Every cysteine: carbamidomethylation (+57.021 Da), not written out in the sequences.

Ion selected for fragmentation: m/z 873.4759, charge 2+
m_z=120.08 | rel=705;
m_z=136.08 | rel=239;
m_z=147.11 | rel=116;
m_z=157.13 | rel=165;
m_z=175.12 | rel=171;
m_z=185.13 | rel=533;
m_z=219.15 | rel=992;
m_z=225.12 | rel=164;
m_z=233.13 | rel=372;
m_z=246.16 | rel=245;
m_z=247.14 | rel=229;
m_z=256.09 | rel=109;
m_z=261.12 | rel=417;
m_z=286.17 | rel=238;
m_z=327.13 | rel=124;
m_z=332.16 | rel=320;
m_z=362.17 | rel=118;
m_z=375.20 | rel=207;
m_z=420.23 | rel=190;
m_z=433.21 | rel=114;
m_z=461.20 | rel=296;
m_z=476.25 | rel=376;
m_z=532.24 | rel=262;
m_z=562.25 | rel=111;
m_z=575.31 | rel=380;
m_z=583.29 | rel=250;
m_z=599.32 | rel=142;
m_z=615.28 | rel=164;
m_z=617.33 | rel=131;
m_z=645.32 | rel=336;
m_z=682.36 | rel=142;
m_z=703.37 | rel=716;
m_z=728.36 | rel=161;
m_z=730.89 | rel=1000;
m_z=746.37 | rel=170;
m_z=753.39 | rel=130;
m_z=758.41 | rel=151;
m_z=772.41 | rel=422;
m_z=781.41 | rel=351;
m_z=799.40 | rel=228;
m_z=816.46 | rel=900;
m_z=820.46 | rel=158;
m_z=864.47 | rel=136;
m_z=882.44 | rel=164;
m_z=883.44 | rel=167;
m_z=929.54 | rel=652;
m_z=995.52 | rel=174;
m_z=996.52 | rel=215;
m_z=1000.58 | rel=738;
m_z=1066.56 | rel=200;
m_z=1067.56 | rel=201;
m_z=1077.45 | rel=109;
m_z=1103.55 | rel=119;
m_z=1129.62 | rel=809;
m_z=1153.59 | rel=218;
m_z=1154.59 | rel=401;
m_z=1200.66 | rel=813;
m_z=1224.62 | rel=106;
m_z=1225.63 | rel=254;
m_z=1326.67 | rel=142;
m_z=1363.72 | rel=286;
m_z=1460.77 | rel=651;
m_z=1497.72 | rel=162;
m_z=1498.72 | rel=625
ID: LATPYAEALLQVTEAR
Est. probability: 0.99
Monoisotopic mass: 1744.9359 Da | Explained intensity: 65% | Bonds covered: 14 of 15 | Observed mass: 1744.937 Da | Peptide ends: one end was not made by the enzyme
What each peak is: imm Y 136.08, a2+ 157.13, y1+ 175.12, b2+ 185.13, int PY-CO 233.13, y2+ 246.16, int PY 261.12, b3+ 286.17, int PYA 332.16, int TPY 362.17, y3+ 375.20, int ATPY 433.21, int PYAE 461.20, y4+ 476.25, int PYAEA 532.24, y5+ 575.31, b6-H2O+ 599.32, b6+ 617.33, int PYAEAL 645.32, y6+ 703.37, b7-H2O+ 728.36, y13++ 730.89, b7+ 746.37, y14-H2O++ 772.41, y14++ 781.41, b8-H2O+ 799.40, y7+ 816.46, precursor-H2O++ 864.47, y8+ 929.54, y9+ 1000.58, y10+ 1129.62, y11+ 1200.66, y12+ 1363.72, y13+ 1460.77

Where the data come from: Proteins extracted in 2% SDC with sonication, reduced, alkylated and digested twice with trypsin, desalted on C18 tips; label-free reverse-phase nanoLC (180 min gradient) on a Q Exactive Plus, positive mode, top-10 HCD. Experimental condition: organism: Synechococcus; treatment: cyanophage infection. The digestion used trypsin. The peptide ions were fragmented by HCD.